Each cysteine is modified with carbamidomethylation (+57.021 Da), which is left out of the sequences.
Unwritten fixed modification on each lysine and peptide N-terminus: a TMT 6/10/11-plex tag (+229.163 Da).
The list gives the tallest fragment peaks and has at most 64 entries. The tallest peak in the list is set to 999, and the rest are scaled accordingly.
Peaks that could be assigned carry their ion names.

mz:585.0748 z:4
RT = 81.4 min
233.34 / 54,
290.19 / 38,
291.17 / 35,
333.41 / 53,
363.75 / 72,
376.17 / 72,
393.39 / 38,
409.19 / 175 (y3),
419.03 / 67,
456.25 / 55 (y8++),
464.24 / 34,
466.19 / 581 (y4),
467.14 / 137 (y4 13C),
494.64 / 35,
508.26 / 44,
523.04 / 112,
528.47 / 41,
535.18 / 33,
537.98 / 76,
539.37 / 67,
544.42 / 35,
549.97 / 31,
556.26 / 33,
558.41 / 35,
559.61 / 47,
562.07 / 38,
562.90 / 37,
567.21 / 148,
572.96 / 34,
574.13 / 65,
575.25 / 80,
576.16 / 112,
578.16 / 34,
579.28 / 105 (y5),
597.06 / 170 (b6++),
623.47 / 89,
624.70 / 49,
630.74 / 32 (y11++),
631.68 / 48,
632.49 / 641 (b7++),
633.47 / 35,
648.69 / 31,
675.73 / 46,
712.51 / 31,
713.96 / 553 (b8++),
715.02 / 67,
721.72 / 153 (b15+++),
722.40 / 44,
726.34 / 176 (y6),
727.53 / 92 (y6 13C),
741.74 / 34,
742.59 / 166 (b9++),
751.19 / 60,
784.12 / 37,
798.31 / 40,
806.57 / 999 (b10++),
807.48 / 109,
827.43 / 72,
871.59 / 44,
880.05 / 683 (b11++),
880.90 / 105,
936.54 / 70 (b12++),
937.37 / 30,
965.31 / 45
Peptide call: KVVYEN(+0.98)AYGQFIGPHR [high, 98%]
Modifications: deamidation on N6
Calculated monoisotopic mass: 2336.2683 Da
Precursor error: +0.8 ppm
Bonds covered: 10 of 15
Source protein: Thioredoxin reductase 1, cytoplasmic (TXNRD1, Q16881)
Residues: 274-289
Organism: Homo sapiens
Stretches of unproven order: K1-E5, P14-H15

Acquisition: This one is from Homo sapiens. Sample details: strain: SH-SY5Y; material: cell lysate; extract: streptavidin enrichment of probe-labelled proteins. Peptides were produced with trypsin as the protease. Measured on Orbitrap Fusion Lumos (CID). Fragments were measured at unit resolution, so match them within 0.5 m/z.